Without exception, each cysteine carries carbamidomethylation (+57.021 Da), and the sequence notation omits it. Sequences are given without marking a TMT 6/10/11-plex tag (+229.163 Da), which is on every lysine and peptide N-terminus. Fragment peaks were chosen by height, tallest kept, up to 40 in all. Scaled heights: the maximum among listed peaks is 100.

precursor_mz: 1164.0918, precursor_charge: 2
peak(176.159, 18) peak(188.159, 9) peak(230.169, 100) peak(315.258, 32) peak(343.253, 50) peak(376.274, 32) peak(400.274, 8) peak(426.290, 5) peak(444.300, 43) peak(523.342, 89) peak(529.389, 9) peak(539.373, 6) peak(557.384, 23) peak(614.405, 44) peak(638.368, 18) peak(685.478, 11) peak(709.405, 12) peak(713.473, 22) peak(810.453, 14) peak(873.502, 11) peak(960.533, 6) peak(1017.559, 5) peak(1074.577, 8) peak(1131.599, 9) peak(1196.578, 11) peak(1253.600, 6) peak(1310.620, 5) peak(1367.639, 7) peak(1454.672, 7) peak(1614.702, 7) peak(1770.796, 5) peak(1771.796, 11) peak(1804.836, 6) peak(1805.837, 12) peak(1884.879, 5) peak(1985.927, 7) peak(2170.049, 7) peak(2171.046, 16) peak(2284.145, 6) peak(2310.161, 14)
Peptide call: ITLGVCSGGGPCETADFK
Match probability: 0.99
Matched intensity: 86%; Backbone bonds with an ion: 15 of 17; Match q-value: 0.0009; Source protein: Uncharacterized protein (NEMVEDRAFT_v1g241995, A7S0I9); Protein positions: 32-49; Precursor neutral mass: 2326.169 Da; Order not shown by the fragments: P11-E13
Peaks accounted for: 230.169: intact tag; 523.342: y_2; 343.253: b_1; 614.405: b_4; 444.300: b_2; 315.258: a_1; 376.274: y_1; 557.384: b_3; 713.473: b_5; 638.368: y_3; 810.453: y_5; 709.405: y_4; 1805.837: b_16 13C; 873.502: b_6; 1196.578: y_8; 685.478: a_5; 1131.599: b_10; 529.389: a_3; 1074.577: b_9; 1614.702: y_13; 1454.672: y_12; 1367.639: y_11; 1253.600: y_9; 960.533: b_7; 539.373: b_3-H2O; 1804.836: b_16; 1017.559: b_8; 1310.620: y_10; 426.290: b_2-H2O; 1770.796: y_15

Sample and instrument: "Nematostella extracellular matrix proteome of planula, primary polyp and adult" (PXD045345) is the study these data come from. Species: Nematostella vectensis. Protease: trypsin. Which instrument? Q Exactive.